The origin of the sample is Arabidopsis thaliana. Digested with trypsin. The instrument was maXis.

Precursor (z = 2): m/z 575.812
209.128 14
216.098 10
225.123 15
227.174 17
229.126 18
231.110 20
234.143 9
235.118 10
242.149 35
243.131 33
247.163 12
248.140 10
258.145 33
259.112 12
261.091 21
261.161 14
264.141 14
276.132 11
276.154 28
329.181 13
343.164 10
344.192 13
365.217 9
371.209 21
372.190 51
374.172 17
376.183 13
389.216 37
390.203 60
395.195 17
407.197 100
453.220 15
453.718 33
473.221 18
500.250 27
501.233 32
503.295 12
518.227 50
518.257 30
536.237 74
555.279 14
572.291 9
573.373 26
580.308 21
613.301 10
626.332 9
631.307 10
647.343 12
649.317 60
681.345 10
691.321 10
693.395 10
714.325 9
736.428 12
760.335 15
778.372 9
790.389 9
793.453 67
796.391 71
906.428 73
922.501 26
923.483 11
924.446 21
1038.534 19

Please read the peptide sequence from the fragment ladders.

From precursor m/z 575.812 and charge 2+, the neutral mass comes to 1149.609 Da.

y series, C-terminal residue first, counted from water plus a proton (19.018):
y2 276.154: +257.136 = a gap that could be A + W, or E + K, or R + T
y3 407.197: +131.043 = M
y4 536.237: +129.040 = E
y5 649.317: +113.080 = L/I
y6 796.391: +147.074 = F
y7 924.446: +128.055 = Q
Mass difference, last y ion to MH+: 226.17 = possibly L/I + L/I

These steps get as far as {226.17}QFLEM{257.136}, leaving the gaps open. Read L as L or I.

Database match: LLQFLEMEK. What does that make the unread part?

Gap 226.17 -> LL (226.168)
Gap 257.136 -> EK (257.138)
Whole peptide: calculated 1149.610 Da, measured 1149.609.

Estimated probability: 99%
Peaks accounted for:
y2: 276.154
y3: 407.197
y4: 536.237
y5: 649.317
y6: 796.391
y7: 924.446
b2: 227.174
y2-H2O: 258.145
y4-H2O: 518.227
y5-H2O: 631.307
y6-H2O: 778.372
y7-H2O: 906.428
y7-H2O++: 453.718
int FLE-H2O: 372.190
int LEM: 374.172
int LQF: 389.216
int FLE: 390.203
int QFLE: 518.257